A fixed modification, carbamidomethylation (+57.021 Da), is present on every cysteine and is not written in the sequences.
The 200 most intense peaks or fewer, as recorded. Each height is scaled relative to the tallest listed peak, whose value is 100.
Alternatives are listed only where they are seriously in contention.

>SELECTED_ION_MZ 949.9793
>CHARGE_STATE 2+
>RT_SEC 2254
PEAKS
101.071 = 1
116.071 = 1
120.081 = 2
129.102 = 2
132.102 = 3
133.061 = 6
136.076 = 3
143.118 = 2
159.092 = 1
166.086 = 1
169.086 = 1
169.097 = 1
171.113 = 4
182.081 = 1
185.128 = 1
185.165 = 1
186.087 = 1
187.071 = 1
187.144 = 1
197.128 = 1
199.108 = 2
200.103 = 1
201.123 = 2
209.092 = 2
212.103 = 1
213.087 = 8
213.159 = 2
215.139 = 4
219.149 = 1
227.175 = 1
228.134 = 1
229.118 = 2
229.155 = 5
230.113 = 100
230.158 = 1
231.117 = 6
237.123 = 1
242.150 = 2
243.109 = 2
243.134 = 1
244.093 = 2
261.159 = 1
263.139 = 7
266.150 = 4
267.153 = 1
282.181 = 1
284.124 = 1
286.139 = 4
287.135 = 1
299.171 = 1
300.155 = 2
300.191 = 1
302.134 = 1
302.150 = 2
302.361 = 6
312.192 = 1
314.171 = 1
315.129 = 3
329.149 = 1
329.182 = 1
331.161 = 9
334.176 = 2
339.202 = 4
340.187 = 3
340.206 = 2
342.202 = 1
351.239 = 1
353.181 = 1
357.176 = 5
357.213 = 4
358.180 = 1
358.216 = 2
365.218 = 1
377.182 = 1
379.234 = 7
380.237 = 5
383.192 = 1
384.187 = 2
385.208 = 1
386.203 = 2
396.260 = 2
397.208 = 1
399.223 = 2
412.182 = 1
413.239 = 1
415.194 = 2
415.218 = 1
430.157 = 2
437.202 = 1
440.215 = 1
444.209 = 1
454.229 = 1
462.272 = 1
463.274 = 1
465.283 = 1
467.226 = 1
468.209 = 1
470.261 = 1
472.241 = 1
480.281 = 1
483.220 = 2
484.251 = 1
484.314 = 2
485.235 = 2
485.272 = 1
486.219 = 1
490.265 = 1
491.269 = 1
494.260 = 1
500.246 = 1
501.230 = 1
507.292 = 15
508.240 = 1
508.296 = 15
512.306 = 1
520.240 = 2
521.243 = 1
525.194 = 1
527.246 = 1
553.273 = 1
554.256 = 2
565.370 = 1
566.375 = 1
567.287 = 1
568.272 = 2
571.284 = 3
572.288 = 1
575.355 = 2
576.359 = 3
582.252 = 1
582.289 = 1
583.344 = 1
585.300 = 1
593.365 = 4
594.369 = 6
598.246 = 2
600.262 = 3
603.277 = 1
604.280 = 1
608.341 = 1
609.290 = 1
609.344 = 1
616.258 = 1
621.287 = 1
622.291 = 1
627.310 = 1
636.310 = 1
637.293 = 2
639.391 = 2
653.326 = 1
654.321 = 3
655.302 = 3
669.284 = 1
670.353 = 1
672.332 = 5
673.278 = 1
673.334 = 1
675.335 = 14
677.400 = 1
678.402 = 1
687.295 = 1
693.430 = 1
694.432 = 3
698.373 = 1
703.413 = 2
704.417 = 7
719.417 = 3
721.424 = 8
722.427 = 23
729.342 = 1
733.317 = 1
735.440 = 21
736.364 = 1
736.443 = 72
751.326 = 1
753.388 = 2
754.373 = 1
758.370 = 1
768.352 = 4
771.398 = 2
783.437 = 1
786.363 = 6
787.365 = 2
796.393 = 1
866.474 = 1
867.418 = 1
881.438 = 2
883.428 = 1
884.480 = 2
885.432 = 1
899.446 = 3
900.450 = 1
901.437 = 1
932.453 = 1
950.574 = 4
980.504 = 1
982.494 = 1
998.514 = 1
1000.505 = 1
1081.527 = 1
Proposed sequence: GLDAQDSVIVSGLQNATPN
Conf.: confident
Theoretical neutral mass: 1897.9381 Da
Precursor error: +3.1 ppm
Intensity explained: 33%
Cleavages seen: 12 of 18
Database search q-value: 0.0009
Order not shown by the fragments: G1-L2, S11-A16
Identified fragments:
- Q immonium, 101.071
- y1, 133.061
- a2, 143.118
- b2, 171.113
- y2-H2O, 212.103
- y2-NH3, 213.087
- y2, 230.113
- y2 13C, 231.117
- SVI-H2O internal, 282.181
- DSV-H2O internal, 284.124
- b3, 286.139
- NAT internal, 287.135
- GLQ internal, 299.171
- LDA internal, 300.155
- SVI internal, 300.191
- DSV internal, 302.134
- DAQ internal, 315.129
- a4, 329.182
- y3, 331.161
- b4, 357.176
- IVSG internal, 357.213
- b4 13C, 358.180
- IVSG internal 13C, 358.216
- y4-H2O, 384.187
- SGLQ internal, 386.203
- QNAT internal, 415.194
- DSVI internal, 415.218
- DAQD internal, 430.157
- b5-H2O, 467.226
- b5-NH3, 468.209
- b5, 485.235
- b6-H2O, 582.252
- b6, 600.262
- b7-H2O, 669.284
- b7, 687.295
- a8, 758.370
- b8-H2O, 768.352
- b8, 786.363
- b8 13C, 787.365
- y8-H2O, 796.393
- b9-H2O, 881.438
- y9-H2O, 883.428
- b9, 899.446
- b9 13C, 900.450
- y9, 901.437
- b10-H2O, 980.504
- y10-H2O, 982.494
- b10, 998.514
- y10, 1000.505

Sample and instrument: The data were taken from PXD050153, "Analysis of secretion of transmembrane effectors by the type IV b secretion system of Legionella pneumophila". Sample from Legionella pneumophila. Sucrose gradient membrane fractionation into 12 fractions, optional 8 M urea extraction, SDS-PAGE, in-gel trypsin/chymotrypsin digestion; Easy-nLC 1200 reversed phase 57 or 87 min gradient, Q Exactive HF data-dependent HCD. The enzyme used for digestion was trypsin. Note that fragmentation was by HCD.